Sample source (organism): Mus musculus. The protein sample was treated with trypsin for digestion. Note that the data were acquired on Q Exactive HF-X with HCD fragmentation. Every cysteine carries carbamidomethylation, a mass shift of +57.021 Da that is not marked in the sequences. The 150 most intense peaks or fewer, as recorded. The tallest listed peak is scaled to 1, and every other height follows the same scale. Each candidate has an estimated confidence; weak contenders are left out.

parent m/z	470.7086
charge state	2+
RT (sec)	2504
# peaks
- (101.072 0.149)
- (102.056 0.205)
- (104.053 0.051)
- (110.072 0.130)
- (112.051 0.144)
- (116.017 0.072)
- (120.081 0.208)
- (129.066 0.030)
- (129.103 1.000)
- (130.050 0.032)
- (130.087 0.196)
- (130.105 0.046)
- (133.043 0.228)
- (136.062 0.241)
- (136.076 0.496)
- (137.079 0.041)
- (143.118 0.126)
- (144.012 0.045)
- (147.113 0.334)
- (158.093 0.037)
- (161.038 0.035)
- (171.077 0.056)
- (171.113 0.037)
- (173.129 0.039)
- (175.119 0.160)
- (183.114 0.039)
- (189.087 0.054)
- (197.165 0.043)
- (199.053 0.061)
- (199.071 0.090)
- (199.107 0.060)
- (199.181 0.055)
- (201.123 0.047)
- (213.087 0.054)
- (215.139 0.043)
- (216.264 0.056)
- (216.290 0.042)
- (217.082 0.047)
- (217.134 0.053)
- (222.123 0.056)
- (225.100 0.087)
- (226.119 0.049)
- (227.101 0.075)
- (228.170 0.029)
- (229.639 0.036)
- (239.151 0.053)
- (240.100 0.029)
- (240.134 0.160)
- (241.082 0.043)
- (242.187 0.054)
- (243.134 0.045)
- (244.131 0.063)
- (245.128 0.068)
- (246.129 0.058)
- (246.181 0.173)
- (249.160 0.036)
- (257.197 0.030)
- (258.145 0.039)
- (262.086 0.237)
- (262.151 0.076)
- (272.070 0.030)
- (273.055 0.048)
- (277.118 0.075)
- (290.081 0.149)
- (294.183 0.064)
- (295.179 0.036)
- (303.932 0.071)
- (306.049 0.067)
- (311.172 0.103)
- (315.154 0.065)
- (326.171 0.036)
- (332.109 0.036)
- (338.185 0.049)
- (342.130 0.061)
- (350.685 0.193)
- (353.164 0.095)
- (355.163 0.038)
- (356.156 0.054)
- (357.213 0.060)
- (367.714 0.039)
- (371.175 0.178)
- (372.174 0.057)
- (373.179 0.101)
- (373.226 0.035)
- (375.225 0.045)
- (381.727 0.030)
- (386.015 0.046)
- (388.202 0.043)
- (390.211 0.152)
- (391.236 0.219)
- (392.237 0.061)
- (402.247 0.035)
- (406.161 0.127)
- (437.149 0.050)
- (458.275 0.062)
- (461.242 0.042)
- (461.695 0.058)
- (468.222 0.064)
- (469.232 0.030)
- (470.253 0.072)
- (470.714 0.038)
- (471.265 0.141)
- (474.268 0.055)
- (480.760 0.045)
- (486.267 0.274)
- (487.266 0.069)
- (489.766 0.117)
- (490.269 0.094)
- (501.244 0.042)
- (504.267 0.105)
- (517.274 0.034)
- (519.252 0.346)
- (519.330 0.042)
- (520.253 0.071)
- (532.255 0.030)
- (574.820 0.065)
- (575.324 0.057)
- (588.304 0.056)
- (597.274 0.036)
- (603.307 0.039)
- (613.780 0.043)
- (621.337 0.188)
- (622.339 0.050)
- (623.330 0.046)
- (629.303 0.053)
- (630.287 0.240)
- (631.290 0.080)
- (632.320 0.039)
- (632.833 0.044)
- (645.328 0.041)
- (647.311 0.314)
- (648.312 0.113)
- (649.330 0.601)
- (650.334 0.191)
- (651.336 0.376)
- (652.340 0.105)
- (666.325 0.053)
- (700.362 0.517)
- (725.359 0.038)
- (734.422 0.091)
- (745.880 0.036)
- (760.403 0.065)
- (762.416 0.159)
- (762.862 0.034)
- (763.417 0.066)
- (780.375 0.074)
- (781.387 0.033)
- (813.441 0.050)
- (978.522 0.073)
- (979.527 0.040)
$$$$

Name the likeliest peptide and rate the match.
CEFEEVK
Est. probability: 99%

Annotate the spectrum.
129.103 is y1-H2O, 651.336 is y5, 147.113 is y1, 262.086 is a2, 133.043 is a1, 120.081 is imm(F), 102.056 is imm(E), 130.087 is y1-NH3, 246.181 is y2, 290.081 is b2, 652.340 is y5 isotope, 504.267 is y4, 780.375 is y6, 357.213 is y3-H2O, 437.149 is b3, 130.105 is y1-H2O isotope, 375.225 is y3, 326.171 is y5 2+, 272.070 is b2-H2O, 228.170 is y2-H2O
Likely interfering peptide: QKMPEDGLSEDKKPFK (4+), giving 294.183 is y2, 388.202 is b3, 391.236 is y3, 519.330 is y4, 978.522 is y8